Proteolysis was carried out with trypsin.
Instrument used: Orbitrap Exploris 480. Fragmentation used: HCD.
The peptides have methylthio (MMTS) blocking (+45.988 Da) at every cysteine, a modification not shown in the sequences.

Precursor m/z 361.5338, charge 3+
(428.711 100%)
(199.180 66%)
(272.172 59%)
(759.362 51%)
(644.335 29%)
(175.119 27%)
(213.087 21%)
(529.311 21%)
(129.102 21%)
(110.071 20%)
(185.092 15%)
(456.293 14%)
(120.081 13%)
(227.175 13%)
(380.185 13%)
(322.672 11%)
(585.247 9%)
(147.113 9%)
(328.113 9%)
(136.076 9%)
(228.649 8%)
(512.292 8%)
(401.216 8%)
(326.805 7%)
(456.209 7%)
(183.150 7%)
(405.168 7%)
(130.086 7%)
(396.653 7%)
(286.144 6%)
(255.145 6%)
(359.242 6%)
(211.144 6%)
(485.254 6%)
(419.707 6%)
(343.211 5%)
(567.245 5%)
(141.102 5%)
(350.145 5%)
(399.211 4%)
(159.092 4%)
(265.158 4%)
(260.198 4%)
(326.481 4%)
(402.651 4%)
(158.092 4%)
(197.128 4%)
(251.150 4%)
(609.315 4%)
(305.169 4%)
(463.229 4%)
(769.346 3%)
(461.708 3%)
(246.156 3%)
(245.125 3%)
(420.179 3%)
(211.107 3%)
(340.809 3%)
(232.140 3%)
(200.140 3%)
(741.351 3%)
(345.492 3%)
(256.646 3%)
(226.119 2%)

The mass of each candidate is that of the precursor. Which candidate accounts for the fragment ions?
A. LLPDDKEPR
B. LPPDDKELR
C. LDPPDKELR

A = LLPDDKEPR.

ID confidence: 99%
Fragment ions:
175.119  y_1 +R
272.172  y_2 +P
401.216  y_3 +E
529.311  y_4 +K
265.158  y_4(2+)
644.335  y_5 +D
322.672  y_5(2+)
759.362  y_6 +D
380.185  y_6(2+)
428.711  y_7(2+) +P
286.144  y_7(3+)
485.254  y_8(2+) +L
227.175  b_2 +LL
158.092  y_1-NH3
255.145  y_2-NH3
256.646  y_4-NH3(2+)
741.351  y_6-H2O
419.707  y_7-H2O(2+)
199.180  a_2
183.150  int(LP-CO)
185.092  int(PD-CO)
211.144  int(LP)
213.087  int(PD)
328.113  int(PDD)
456.209  int(PDDK)